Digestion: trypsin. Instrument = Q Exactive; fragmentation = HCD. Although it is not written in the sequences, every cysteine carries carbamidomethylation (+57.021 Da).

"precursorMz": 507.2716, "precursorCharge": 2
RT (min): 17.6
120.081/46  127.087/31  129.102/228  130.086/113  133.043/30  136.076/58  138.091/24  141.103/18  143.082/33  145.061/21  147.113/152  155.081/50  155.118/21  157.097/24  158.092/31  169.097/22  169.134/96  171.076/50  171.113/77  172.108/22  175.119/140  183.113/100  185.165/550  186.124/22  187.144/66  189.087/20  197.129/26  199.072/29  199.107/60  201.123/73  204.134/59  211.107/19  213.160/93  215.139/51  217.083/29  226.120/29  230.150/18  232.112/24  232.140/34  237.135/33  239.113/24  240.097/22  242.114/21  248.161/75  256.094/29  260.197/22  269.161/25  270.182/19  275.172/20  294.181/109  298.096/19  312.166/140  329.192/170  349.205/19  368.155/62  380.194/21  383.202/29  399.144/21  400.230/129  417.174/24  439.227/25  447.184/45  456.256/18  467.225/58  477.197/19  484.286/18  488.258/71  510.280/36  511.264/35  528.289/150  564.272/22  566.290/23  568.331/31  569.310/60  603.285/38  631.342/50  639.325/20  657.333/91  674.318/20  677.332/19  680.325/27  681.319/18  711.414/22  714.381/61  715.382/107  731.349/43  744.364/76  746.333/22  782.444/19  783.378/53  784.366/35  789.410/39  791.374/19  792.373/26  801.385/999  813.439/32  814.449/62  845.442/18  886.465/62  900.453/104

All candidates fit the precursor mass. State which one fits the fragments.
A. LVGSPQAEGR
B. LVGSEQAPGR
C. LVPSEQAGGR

LVGSEQAPGR (B). Matches among the b and y ions: 8 for A, 11 for B and 6 for C.

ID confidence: 99%
Matched peaks:
  127.09 int(PG-CO)
  129.10 int(VG-CO)
  141.10 int(AP-CO)
  145.06 int(GS)
  155.08 int(PG)
  157.10 int(VG)
  158.09 y1-NH3
  169.10 int(AP)
  175.12 y1
  185.17 a2
  189.09 int(SE-CO)
  199.07 int(SE-H2O)
  213.16 b2
  217.08 int(SE)
  226.12 int(APG)
  232.14 y2
  270.18 b3
  312.17 y3-NH3
  329.19 y3
  383.20 y4-NH3
  400.23 y4
  511.26 y5-NH3
  528.29 y5
  639.33 y6-H2O
  657.33 y6
  744.36 y7
  783.38 y8-H2O
  784.37 y8-NH3
  801.39 y8
  900.45 y9